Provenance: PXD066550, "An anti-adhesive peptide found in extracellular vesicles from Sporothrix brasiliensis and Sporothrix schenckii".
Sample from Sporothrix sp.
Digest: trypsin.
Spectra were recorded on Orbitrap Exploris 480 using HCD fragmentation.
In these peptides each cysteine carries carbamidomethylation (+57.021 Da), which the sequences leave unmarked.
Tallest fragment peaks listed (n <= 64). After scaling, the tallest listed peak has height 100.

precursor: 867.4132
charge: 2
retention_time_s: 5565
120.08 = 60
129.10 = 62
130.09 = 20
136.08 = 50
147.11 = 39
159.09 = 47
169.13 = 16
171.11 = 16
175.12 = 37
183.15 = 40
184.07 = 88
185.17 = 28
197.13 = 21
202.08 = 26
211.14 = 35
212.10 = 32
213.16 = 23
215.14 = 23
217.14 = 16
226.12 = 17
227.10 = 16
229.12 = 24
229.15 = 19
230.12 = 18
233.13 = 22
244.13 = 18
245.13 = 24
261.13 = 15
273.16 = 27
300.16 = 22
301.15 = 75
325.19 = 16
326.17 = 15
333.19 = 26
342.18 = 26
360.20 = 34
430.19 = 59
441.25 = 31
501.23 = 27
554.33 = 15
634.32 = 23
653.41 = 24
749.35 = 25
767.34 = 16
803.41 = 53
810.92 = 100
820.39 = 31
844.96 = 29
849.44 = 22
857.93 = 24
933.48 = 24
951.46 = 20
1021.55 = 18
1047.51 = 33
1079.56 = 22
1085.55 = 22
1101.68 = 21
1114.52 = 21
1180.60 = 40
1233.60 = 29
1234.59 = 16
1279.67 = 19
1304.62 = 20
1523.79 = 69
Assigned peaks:
147.11 y1 +K
333.19 y2 +W
634.32 y5 +TEA
749.35 y6 +D
820.39 y7 +A
933.48 y8 +L
1047.51 y9 +N
1233.60 y10 +W
1304.62 y11 +A
202.08 b2 +(+43.01)-SA
301.15 b3 +V
430.19 b4 +E
501.23 b5 +A
129.10 y1-H2O
130.09 y1-NH3
184.07 b2-H2O
273.16 a3
300.16 int(AVE)
159.09 imm W
Sequences that fit:
1. (+43.01)-SAVEAWNLADTEAWK (0.90)
PTMs: carbamylation on the N-terminus; Calculated monoisotopic mass: 1732.8057 Da; Error: +3.6 ppm; Bond coverage: 11 of 14; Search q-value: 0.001